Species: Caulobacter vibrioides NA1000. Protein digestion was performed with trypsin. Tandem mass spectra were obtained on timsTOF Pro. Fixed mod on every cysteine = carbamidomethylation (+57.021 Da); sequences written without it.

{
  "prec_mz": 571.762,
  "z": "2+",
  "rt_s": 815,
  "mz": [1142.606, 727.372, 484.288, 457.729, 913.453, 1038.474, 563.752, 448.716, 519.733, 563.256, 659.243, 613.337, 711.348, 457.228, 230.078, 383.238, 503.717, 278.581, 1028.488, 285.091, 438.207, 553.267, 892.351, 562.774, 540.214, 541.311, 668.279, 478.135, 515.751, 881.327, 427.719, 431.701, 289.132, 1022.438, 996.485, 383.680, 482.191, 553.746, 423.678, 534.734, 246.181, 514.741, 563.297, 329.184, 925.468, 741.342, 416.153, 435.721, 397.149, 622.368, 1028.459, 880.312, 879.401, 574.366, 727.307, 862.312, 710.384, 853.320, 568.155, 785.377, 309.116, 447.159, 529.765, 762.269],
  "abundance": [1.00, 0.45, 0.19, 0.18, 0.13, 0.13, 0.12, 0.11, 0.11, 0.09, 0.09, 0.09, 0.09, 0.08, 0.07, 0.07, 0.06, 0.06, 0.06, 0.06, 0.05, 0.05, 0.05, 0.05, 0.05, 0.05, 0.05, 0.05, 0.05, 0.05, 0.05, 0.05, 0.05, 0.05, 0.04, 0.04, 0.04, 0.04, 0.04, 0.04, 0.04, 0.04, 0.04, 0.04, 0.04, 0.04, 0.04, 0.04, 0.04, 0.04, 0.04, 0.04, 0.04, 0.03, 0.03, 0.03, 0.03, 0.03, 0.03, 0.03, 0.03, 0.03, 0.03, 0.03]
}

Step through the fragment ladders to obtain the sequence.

The 2+ precursor at m/z 571.762 corresponds to a neutral mass of 1141.509 Da.

y ladder as read from the C-terminus, with water plus a proton (19.018) as the base:
y2 246.181: +227.163 = a gap, perhaps K + V
y3 383.238: +137.057 = H
y4 484.288: +101.050 = T
y5 613.337: +129.049 = E
y6 727.372: +114.035 = N
y7 913.453: +186.081 = W
y8 1028.488: +115.035 = D
The gap from the last y ion to the whole peptide (MH+) is 114.03, which corresponds to N

b ladder, starting at 1.007 for a proton, read from the N-terminus:
b2 230.078: +229.071 = a gap, perhaps D + N
b3 416.153: +186.075 = W
b5 659.243: +243.090 = a gap, perhaps D + Q, or E + N, or G + W

Sequence with mass gaps: NDWNETH{227.163}.

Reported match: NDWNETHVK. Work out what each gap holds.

Gap 227.163 -> VK (227.163)
Peptide mass: 1141.515 Da (calculated).

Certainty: 0.99
Fragment ions:
b2+: 230.078
y2+: 246.181
y3+: 383.238
b3+: 416.153
y7-NH3++: 448.716
y7++: 457.228
y4+: 484.288
y8++: 514.741
precursor-NH3++: 563.256
y5+: 613.337
b5+: 659.243
y6+: 727.372
b7-NH3+: 880.312
y7+: 913.453
y8+: 1028.488